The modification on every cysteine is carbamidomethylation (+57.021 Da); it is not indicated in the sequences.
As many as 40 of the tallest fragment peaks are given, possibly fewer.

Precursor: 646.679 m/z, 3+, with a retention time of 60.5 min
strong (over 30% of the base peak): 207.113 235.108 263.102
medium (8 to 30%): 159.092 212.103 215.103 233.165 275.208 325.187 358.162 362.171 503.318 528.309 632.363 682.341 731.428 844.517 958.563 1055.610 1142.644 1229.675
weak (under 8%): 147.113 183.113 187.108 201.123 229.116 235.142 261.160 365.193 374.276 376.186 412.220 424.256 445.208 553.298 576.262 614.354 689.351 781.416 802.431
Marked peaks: 147.113: y1 +K, 275.208: y2 +K, 374.276: y3 +V, 503.318: y4 +E, 632.363: y5 +E, 731.428: y6 +V, 844.517: y7 +L, 958.563: y8 +N, 1055.610: y9 +P, 528.309: y9^2+, 1142.644: y10 +S, 1229.675: y11 +S, 235.108: b2 +AY, 614.354: y5-H2O, 207.113: a2, 183.113: internal LS-H2O, 187.108: internal VD-CO, 201.123: internal LS, 212.103: internal PN, 215.103: internal VD, 229.116: internal VE, 233.165: internal FL-CO, 261.160: internal FL, 263.102: internal DF, 325.187: internal PNL, 358.162: internal VEE, 362.171: internal VDF, 376.186: internal DFL, 412.220: internal SPNL, 424.256: internal PNLV, 553.298: internal PNLVE, 682.341: internal PNLVEE
Best candidate: AYVDFLSSPNLVEEVKK 99%
Elemental formula: C89H140N20O28
Theoretical neutral mass: 1937.0146 Da
Matched intensity: 92%
From protein: alcohol dehydrogenase (MMYC01_200737, A0A175WGF1)
Protein's organism: Madurella mycetomatis

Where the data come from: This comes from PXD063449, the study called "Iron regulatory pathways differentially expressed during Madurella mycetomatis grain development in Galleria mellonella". Organism of origin: Madurella mycetomatis. Recorded for this sample: strain: MM55; material: mycelia; treatment: iron limitation; time: 7 days; medium: iron-deplete yeast nitrogen base with glucose and glutamine, pH 6.5; extract: SDS lysate, FASP tryptic digest. Digestion of the proteins employed trypsin. Precursors were fragmented using HCD; instrument: Q Exactive.